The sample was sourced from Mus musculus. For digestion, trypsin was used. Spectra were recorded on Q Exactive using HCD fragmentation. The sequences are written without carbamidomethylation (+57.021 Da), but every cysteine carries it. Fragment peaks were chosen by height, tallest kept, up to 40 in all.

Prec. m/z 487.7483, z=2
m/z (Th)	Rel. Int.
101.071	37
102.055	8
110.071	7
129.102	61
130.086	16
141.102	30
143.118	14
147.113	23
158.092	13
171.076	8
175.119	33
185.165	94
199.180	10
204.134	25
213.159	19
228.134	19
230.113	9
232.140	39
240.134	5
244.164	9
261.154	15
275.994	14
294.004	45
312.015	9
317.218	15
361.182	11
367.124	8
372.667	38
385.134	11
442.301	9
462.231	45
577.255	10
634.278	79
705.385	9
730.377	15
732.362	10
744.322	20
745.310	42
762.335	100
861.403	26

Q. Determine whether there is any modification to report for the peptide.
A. None to report.

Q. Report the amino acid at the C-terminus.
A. Residue: arginine (R).

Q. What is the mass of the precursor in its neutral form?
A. Neutral mass: 973.482 Da; formula: (m/z − 1.00728) × 2.

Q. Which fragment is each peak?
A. 175.119 -> y1, 232.140 -> y2, 361.182 -> y3, 462.231 -> y4, 577.255 -> y5, 634.278 -> y6, 762.335 -> y7, 861.403 -> y8, 213.159 -> b2, 158.092 -> y1-17, 744.322 -> y7-18, 745.310 -> y7-17, 372.667 -> y7-18(2+), 185.165 -> a2, 228.134 -> int VQ, 101.071 -> immonium Q, 102.055 -> immonium E

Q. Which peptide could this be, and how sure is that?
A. IVQGDTEGR
Estimated confidence: 99%

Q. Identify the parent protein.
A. Cadherin-17 (Cdh17, Q9R100), residues 490 to 498.

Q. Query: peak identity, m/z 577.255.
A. Identity of m/z 577.255: y5 - the last 5 residues (DTEGR), charge 1+.